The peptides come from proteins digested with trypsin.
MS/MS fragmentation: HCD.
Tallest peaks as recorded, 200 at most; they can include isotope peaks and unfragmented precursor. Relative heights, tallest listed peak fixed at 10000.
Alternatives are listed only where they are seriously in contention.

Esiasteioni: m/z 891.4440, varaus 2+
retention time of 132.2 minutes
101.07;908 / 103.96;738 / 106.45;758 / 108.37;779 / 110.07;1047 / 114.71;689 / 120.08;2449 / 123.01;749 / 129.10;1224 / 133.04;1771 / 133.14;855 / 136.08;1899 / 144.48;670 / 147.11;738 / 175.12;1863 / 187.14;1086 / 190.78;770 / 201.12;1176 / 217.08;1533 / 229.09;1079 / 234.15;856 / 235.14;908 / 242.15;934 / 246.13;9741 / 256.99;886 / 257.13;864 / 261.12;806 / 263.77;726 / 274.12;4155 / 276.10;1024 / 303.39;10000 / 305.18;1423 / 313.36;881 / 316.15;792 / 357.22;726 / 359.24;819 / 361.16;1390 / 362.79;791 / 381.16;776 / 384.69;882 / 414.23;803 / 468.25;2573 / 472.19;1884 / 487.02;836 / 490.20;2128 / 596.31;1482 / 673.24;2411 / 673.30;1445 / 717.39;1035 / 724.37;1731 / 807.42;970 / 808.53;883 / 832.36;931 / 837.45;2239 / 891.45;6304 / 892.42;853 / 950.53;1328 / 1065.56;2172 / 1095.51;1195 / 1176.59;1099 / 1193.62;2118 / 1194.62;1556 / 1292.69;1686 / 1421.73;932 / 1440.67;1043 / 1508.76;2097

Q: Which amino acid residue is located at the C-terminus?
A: Lysine, K.

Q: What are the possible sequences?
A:
#1 C[Carbamidomethyl]LSEVQDLIQQYASK: 0.99

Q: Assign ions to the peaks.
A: imm(Q) (101.07) | y1-H2O (129.10) | a1 (133.04) | imm(Y) (136.08) | y1 (147.11) | int(LS) (201.12) | int(SE) (217.08) | y2 (234.15) | int(IQ) (242.15) | a2 (246.13) | int(QQ) (257.13) | b2 (274.12) | y3 (305.18) | int(SEV) (316.15) | b3 (361.16) | y4 (468.25) | b4-H2O (472.19) | b4 (490.20) | y5 (596.31) | y6 (724.37) | b7 (832.36) | y7 (837.45) | parent++ (891.45) | y8 (950.53) | y9 (1065.56) | y10-NH3 (1176.59) | y10 (1193.62) | y10 isotope (1194.62) | y11 (1292.69) | y12 (1421.73) | y13 (1508.76)

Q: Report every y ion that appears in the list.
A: y1, y2, y3, y4, y5, y6, y7, y8, y9, y10, y11, y12 and y13.

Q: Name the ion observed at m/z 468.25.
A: Ion y4 is the peak at m/z 468.25: the last 4 residues (YASK), charge 1+.

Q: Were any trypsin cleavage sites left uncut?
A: Zero missed sites.

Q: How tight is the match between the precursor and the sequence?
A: The theoretical m/z is 891.4406, which gives an error of +3.9 ppm.